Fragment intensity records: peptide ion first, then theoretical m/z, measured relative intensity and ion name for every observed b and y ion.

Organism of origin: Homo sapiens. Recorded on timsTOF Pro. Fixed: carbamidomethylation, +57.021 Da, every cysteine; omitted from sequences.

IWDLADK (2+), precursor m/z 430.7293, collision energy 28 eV
* 300.171 (999) [b2+]
* 333.177 (900) [y3+]
* 415.198 (514) [b3+]
* 446.261 (992) [y4+]
* 561.288 (640) [y5+]
* 747.367 (894) [y6+]

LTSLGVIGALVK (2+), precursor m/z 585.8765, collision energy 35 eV
* 359.265 (351) [y3+]
* 430.302 (317) [y4+]
* 487.324 (372) [y5+]
* 600.408 (262) [y6+]
* 699.476 (358) [y7+]
* 756.498 (999) [y8+]
* 869.582 (203) [y9+]
* 956.614 (561) [y10+]
* 1057.662 (320) [y11+]

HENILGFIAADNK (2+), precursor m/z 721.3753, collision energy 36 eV
* 267.109 (999) [b2+]
* 376.183 (500) [y3+]
* 447.220 (384) [y4+]
* 518.257 (417) [y5+]
* 607.320 (110) [b5+]
* 631.341 (401) [y6+]
* 811.410 (296) [b7+]
* 948.515 (379) [y9+]
* 1181.595 (247) [b11+]

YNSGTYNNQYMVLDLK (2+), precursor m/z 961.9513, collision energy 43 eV
* 260.197 (475) [y2+]
* 278.114 (323) [b2+]
* 365.146 (534) [b3+]
* 375.224 (309) [y3+]
* 488.308 (553) [y4+]
* 523.215 (529) [b5+]
* 587.376 (808) [y5+]
* 686.278 (382) [b6+]
* 718.417 (730) [y6+]
* 800.321 (602) [b7+]
* 881.480 (999) [y7+]
* 1009.539 (284) [y8+]
* 1042.422 (818) [b9+]
* 1123.582 (877) [y9+]
* 1205.486 (397) [b10+]
* 1237.625 (411) [y10+]
* 1336.526 (176) [b11+]
* 1400.688 (367) [y11+]
* 1501.736 (176) [y12+]
* 1645.789 (455) [y14+]

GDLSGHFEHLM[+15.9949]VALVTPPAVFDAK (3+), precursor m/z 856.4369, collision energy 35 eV
* 422.732 (733) [y8++]
* 547.257 (485) [b10++]
* 620.774 (390) [b11++]
* 705.827 (573) [b13++]
* 762.369 (615) [b14++]
* 844.456 (290) [y8+]
* 862.427 (118) [b16++]
* 910.954 (603) [b17++]
* 945.504 (999) [y9+]
* 1044.572 (698) [y10+]
* 1098.070 (438) [y20++]
* 1175.580 (461) [b22++]
* 1211.099 (467) [b23++]

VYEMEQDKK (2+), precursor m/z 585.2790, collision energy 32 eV
* 263.139 (841) [b2+]
* 392.182 (999) [b3+]
* 518.293 (572) [y4+]
* 647.336 (276) [y5+]
* 778.376 (440) [y6+]
* 907.419 (368) [y7+]
* 1070.482 (368) [y8+]

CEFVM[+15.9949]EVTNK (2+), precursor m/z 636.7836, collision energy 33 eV
* 290.081 (999) [b2+]
* 362.203 (523) [y3+]
* 437.149 (626) [b3+]
* 461.272 (674) [y4+]
* 536.217 (470) [b4+]
* 590.314 (367) [y5+]
* 737.350 (367) [y6+]
* 812.295 (981) [b6+]
* 836.418 (674) [y7+]
* 911.364 (566) [b7+]
* 983.487 (355) [y8+]
* 1112.529 (295) [y9+]

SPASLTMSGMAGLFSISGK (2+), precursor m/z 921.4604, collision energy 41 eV
* 291.166 (596) [y3+]
* 343.161 (999) [b4+]
* 456.245 (564) [b5+]
* 491.282 (709) [y5+]
* 557.293 (548) [b6+]
* 638.351 (669) [y6+]
* 751.435 (717) [y7+]
* 775.365 (790) [b8+]
* 808.456 (838) [y8+]
* 879.493 (524) [y9+]
* 963.427 (266) [b10+]
* 1010.534 (701) [y10+]
* 1067.555 (919) [y11+]
* 1154.587 (475) [y12+]
* 1204.570 (467) [b13+]
* 1386.676 (346) [y14+]

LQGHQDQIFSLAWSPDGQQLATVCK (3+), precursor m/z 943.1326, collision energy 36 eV
* 307.143 (493) [y2+]
* 406.212 (421) [y3+]
* 507.260 (526) [y4+]
* 577.783 (690) [b10++]
* 578.297 (598) [y5+]
* 608.803 (999) [y11++]
* 634.325 (401) [b11++]
* 652.319 (782) [y12++]
* 669.844 (795) [b12++]
* 762.883 (519) [b13++]
* 780.877 (782) [y14++]
* 806.399 (453) [b14++]
* 807.374 (348) [b7+]
* 819.439 (486) [y7+]
* 920.458 (710) [b8+]
* 947.498 (598) [y8+]
* 1067.527 (72) [b9+]
* 1119.546 (375) [y10+]
* 1161.069 (506) [b21++]
* 1216.599 (401) [y11+]
* 1267.643 (539) [b11+]
* 1303.631 (579) [y12+]
* 1489.710 (644) [y13+]
* 1524.759 (394) [b13+]
* 1560.748 (513) [y14+]
* 1611.791 (243) [b14+]

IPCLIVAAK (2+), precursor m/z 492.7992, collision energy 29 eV
* 218.150 (435) [y2+]
* 289.187 (452) [y3+]
* 371.175 (594) [b3+]
* 388.255 (488) [y4+]
* 484.259 (505) [b4+]
* 501.340 (564) [y5+]
* 614.424 (764) [y6+]
* 774.454 (999) [y7+]
* 871.507 (429) [y8+]

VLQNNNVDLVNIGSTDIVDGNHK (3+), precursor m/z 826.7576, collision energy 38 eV
* 570.263 (805) [y5+]
* 571.775 (999) [y11++]
* 628.318 (676) [y12++]
* 669.331 (395) [y6+]
* 683.347 (290) [b6+]
* 897.442 (467) [y8+]
* 998.490 (459) [y9+]
* 1010.527 (717) [b9+]
* 1085.522 (685) [y10+]
* 1109.595 (322) [b10+]
* 1142.544 (491) [y11+]
* 1255.628 (540) [y12+]

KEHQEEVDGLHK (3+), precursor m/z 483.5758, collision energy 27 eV
* 258.145 (77) [b2+]
* 262.135 (97) [b4++]
* 284.172 (55) [y2+]
* 285.156 (101) [y5++]
* 326.656 (47) [b5++]
* 334.690 (101) [y6++]
* 391.177 (526) [b6++]
* 395.204 (348) [b3+]
* 397.256 (91) [y3+]
* 440.712 (99) [b7++]
* 454.277 (274) [y4+]
* 498.225 (96) [b8++]
* 523.262 (103) [b4+]
* 526.736 (139) [b9++]
* 527.762 (97) [y9++]
* 569.304 (999) [y5+]
* 583.278 (115) [b10++]
* 596.291 (96) [y10++]
* 651.807 (144) [b11++]
* 652.305 (188) [b5+]
* 660.813 (196) [y11++]
* 668.373 (393) [y6+]
* 781.348 (371) [b6+]
* 797.415 (164) [y7+]
* 880.416 (88) [b7+]
* 926.458 (206) [y8+]
* 995.443 (75) [b8+]
* 1052.464 (54) [b9+]
* 1054.516 (80) [y9+]
* 1165.548 (111) [b10+]

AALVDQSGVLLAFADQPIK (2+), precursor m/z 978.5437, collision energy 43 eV
* 256.166 (604) [b3+]
* 355.234 (280) [b4+]
* 357.250 (999) [y3+]
* 470.261 (575) [b5+]
* 485.308 (345) [y4+]
* 598.320 (460) [b6+]
* 600.335 (891) [y5+]
* 671.372 (712) [y6+]
* 685.352 (359) [b7+]
* 742.373 (963) [b8+]
* 818.441 (568) [y7+]
* 841.441 (661) [b9+]
* 889.478 (733) [y8+]
* 954.525 (826) [b10+]
* 1002.562 (690) [y9+]
* 1115.646 (496) [y10+]
* 1138.647 (345) [b12+]
* 1214.714 (467) [y11+]
* 1356.752 (230) [b14+]
* 1358.768 (791) [y13+]
* 1486.826 (151) [y14+]
* 1599.838 (280) [b16+]
* 1601.853 (568) [y15+]